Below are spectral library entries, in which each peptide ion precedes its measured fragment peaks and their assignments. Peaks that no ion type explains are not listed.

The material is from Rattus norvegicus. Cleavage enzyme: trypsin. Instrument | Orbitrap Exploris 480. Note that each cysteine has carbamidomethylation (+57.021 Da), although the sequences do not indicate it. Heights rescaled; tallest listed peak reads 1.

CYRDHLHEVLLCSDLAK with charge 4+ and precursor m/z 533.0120
mz=1111.473 int=1.00 (b8), mz=1210.542 int=0.67 (b9), mz=129.102 int=0.39 (y1-H2O), mz=693.323 int=0.35 (y6), mz=1182.546 int=0.25 (a9)
mz=133.043 int=0.24 (a1), mz=982.431 int=0.20 (b7), mz=1323.629 int=0.20 (b10), mz=147.113 int=0.16 (y1), mz=954.435 int=0.16 (a7)
mz=845.373 int=0.16 (b6), mz=1083.477 int=0.14 (a8), mz=363.096 int=0.12 (internal CSD), mz=136.076 int=0.11 (Y immonium), mz=218.150 int=0.11 (y2)
mz=331.234 int=0.08 (y3), mz=806.409 int=0.07 (y7), mz=316.151 int=0.07 (internal SDL)
Estimated confidence: 0.99